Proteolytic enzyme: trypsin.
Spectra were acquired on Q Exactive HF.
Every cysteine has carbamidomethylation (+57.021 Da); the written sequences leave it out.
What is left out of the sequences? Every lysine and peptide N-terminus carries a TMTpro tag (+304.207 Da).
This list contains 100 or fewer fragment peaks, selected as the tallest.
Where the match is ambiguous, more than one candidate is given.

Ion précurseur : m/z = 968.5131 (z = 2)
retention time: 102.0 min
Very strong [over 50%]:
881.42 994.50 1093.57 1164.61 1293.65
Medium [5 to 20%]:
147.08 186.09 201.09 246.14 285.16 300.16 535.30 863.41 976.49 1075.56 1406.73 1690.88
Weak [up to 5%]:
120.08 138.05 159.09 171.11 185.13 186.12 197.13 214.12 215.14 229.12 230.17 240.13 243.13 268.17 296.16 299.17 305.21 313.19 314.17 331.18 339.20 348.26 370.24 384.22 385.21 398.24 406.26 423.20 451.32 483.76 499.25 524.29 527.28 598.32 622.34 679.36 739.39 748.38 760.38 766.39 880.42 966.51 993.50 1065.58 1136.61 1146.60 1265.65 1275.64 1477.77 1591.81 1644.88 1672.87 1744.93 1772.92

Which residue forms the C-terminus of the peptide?
Glutamine, written Q.

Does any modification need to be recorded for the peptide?
No, none.

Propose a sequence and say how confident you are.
{"TESGSDLVAEIANVVQ": "secure"}

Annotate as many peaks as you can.
y1 147.08; y2 246.14; b1 406.26; b2 535.30; b3 622.34; b4 679.36; b5 766.39; b6 881.42; b7 994.50; b8 1093.57; b9 1164.61; b10 1293.65; b11 1406.73; b12 1477.77; b13 1591.81; b14 1690.88; y2-NH3 229.12; b5-H2O 748.38; b6-H2O 863.41; b7-H2O 976.49; b8-H2O 1075.56; b9-H2O 1146.60; b10-H2O 1275.64; b14-H2O 1672.87; b15-NH3 1772.92; a7 966.51; a8 1065.58; a9 1136.61; a10 1265.65; int. VA 171.11; int. IA 185.13; int. AN 186.09; int. NV-CO 186.12; int. AE 201.09; int. NV 214.12; int. EI-CO 215.14; int. EI 243.13; int. ANV 285.16; int. AEI-H2O 296.16; int. IAN 299.17; int. VAE 300.16; int. NVV 313.19; int. AEI 314.17; int. ANVV 384.22; int. AEIA 385.21; int. IANV 398.24; tag ion 305.21

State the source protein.
Peptidylglycine alpha-amidating monooxygenase (Pam, P14925), residues 420 to 435.

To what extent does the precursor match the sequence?
theoretical_mz=968.5133; error=-0.3 ppm.